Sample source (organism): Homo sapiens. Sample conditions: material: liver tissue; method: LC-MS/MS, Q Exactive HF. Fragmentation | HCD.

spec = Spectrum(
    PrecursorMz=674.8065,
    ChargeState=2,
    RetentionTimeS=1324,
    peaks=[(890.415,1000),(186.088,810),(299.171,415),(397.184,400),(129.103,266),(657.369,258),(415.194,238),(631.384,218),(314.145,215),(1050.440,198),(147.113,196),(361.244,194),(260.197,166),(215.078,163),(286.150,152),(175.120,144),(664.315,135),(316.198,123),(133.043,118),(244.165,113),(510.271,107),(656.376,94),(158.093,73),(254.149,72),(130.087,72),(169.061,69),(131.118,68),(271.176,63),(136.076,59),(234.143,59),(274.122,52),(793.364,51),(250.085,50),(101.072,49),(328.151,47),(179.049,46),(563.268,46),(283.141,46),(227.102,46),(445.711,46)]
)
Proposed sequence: ANLC[Carbamidomethyl]PETAEESK - 0.99
Mods: carbamidomethylation on C4
Molecular formula: C54H89N15O23S
Theoretical neutral mass: 1347.5976 Da
Explained intensity: 62%
Measured neutral mass: 1347.598 Da
Peak assignments: 147.11 is y1 | 234.14 is y2 | 563.27 is y5 | 664.32 is y6 | 793.36 is y7 | 397.18 is y7(2+) | 890.42 is y8 | 445.71 is y8(2+) | 1050.44 is y9 | 186.09 is b2 | 299.17 is b3 | 129.10 is y1-H2O | 130.09 is y1-NH3 | 169.06 is b2-NH3 | 158.09 is a2 | 271.18 is a3 | 227.10 is int. PE | 274.12 is int. LC[Carbamidomethyl] | 328.15 is int. PET | 133.04 is immonium C(cam)